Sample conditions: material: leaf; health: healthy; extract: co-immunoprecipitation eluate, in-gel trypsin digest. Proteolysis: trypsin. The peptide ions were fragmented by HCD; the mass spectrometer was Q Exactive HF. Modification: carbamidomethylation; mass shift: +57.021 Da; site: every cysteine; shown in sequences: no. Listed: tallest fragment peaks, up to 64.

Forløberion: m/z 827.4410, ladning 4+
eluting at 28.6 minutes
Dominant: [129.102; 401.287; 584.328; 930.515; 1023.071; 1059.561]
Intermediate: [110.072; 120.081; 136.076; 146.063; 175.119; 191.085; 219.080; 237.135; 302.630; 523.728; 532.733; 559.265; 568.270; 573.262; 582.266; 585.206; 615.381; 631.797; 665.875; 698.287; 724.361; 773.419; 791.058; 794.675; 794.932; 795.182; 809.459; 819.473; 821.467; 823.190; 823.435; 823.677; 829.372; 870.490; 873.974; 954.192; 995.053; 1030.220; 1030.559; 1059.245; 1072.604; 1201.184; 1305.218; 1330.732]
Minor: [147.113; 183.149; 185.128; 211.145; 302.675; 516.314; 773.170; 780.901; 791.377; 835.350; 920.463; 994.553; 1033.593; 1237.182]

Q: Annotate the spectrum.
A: y18^2 at 1023.071, y16^2 at 930.515, y3 at 401.287, y19^2 at 1072.604, y7 at 819.473, b11^2 at 532.733, y14^2 at 809.459, y15^2 at 873.974, y1 at 175.119, b12^2 at 582.266, y29^3 isotope at 1030.559, b11-H2O^2 at 523.728, a2 at 191.085, b12-H2O^2 at 573.262, y24^3 at 870.490, immonium H at 110.072, b2 at 219.080, y30^4 2nd isotope at 795.182, b13^2 at 631.797, immonium F at 120.081, y17^2 isotope at 995.053, b7 at 698.287, y22^2 at 1201.184, y30^4 isotope at 794.932, y5 at 615.381, y24^2 at 1305.218, y29^3 at 1030.220, b15^2 at 724.361, b6 at 585.206, y30^4 at 794.675, y17^2 at 994.553, b8 at 835.350, y9 at 1033.593, b16^2 at 780.901, y4 at 516.314

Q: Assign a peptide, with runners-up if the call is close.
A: MSGGDHIHAGTVVGKLEGEREITLGFVDLLR (99%)